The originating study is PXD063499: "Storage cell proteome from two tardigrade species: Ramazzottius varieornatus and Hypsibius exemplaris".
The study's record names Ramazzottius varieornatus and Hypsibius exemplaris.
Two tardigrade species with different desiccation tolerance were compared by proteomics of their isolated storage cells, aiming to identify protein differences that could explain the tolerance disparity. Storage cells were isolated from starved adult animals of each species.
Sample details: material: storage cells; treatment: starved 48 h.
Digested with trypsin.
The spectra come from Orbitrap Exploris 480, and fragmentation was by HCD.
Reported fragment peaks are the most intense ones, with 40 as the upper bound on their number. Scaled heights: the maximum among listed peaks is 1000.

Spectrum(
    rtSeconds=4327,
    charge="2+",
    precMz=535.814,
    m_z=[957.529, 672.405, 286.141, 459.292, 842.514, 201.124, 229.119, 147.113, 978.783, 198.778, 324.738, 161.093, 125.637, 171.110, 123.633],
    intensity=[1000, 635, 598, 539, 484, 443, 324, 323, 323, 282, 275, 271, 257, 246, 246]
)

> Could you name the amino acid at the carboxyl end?
It is lysine (K).

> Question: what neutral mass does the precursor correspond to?
1069.613 Da [(m/z − 1.00728) × 2].

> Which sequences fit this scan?
1. IDGLNVAQLK | 0.99

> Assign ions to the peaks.
mz,ion
147.113,y1
201.124,a2
229.119,b2
286.141,b3
459.292,y4
672.405,y6
842.514,y8
957.529,y9

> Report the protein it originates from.
Endoplasmin (BV898_01780, A0A1W0X9N6, Hypsibius exemplaris), residues 67 to 76.

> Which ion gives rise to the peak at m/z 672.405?
The m/z 672.405 peak is y6, meaning the last 6 residues (NVAQLK), charge 1+.

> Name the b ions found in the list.
b2 and b3.